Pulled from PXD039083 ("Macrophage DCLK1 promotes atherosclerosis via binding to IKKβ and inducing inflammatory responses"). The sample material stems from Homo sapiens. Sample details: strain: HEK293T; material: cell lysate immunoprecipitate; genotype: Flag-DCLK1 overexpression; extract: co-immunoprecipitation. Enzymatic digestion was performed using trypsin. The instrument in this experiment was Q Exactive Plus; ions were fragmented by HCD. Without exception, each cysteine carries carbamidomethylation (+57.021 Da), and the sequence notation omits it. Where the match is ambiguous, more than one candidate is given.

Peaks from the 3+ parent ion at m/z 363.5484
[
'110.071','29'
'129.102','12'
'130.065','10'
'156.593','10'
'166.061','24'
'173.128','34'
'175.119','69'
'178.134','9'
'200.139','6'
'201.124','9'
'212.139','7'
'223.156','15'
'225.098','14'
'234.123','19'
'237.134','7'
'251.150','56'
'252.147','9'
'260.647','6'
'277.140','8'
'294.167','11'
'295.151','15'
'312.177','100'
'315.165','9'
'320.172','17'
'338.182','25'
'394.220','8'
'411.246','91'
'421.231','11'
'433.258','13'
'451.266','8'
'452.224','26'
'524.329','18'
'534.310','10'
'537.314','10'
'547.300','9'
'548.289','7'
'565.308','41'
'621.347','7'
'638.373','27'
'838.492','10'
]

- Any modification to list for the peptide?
  No reportable modification.

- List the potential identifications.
  LHSLNIVHR
P(correct): 99%
Alternatives: n/a

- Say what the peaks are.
  y1 175.119
y2 312.177
y2^2 156.593
y3 411.246
y4 524.329
y5 638.373
y7 838.492
b2 251.150
b3 338.182
b4 451.266
b5 565.308
y2-H2O 294.167
y2-NH3 295.151
y3-NH3 394.220
y5-NH3 621.347
b3-H2O 320.172
b4-H2O 433.258
b5-H2O 547.300
a2 223.156
a5 537.314
int SL-CO 173.128
int SL 201.124
int HS 225.098
int VH 237.134
int SLN 315.165
int HSLN 452.224
immonium H 110.071

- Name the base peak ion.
  Ion y2 is the peak at m/z 312.177: the last 2 residues (HR), charge 1+.

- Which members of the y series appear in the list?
  y1, y2, y3, y4, y5 and y7.

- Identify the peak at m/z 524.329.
  m/z 524.329 represents y4, namely the last 4 residues (IVHR), charge 1+.

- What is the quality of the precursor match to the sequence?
  With a calculated m/z of 363.5490, the error comes to -1.6 ppm.